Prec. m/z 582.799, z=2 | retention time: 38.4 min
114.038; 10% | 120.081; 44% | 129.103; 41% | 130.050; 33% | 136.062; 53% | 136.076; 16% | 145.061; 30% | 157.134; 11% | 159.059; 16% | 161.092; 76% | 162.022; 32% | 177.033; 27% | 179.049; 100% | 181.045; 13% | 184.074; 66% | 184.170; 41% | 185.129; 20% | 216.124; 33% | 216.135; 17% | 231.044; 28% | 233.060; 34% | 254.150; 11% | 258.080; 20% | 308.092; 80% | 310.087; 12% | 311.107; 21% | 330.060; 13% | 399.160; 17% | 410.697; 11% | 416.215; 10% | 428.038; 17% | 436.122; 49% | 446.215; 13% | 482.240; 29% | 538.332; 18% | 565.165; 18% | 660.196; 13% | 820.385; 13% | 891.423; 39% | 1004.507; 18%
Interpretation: SKEAFQEALAA [0.99]
Modified residues: none
Cleavages seen: 5 of 10
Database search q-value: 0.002
Species: Mus musculus
Observed mass: 1163.583 Da
Fragment annotation:
120.081 → F immonium
161.092 → y2
216.135 → b2
410.697 → b7²⁺
416.215 → b4
446.215 → b8²⁺
820.385 → b7
891.423 → b8
1004.507 → b9

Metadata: The sample was obtained from Mus musculus. Recorded for this sample: material: liver; strain: C57BL/KS; genotype: Lepr db/+; health: lean control; time: age 15 weeks. These peptides were analyzed without prior protease digestion. Tandem mass spectra were obtained by HCD.